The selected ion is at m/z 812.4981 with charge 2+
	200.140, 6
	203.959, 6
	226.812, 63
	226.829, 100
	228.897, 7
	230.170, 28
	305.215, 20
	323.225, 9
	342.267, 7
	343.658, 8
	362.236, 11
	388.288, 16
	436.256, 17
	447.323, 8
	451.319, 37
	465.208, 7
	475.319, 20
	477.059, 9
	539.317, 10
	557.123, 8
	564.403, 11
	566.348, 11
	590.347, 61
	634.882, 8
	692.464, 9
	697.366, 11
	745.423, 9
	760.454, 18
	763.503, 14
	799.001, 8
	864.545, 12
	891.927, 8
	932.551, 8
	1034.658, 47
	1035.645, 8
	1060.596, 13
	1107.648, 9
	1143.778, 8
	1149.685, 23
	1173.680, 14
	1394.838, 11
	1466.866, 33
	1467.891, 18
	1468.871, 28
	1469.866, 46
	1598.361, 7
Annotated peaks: 590.347 -> b3, 1034.658 -> y7, 451.319 -> y1, 1149.685 -> y8, 475.319 -> b2, 305.215 -> cleaved tag, 760.454 -> b5, 763.503 -> y4, 1173.680 -> b9, 1060.596 -> b8, 864.545 -> y5, 564.403 -> y2, 362.236 -> b1, 566.348 -> y8-H2O++, 692.464 -> y3, 447.323 -> a2, 932.551 -> b7
Potential peptides: {"(tmtpro)-GIDGLTAQLK(tmtpro)": "high"}
Monoisotopic mass: 1622.9853 Da
Precursor mass error: -2.2 ppm
Explained intensity: 39%
Cleavages seen: 8 of 9

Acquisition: The digestion used trypsin. The instrument used was Orbitrap Fusion Lumos.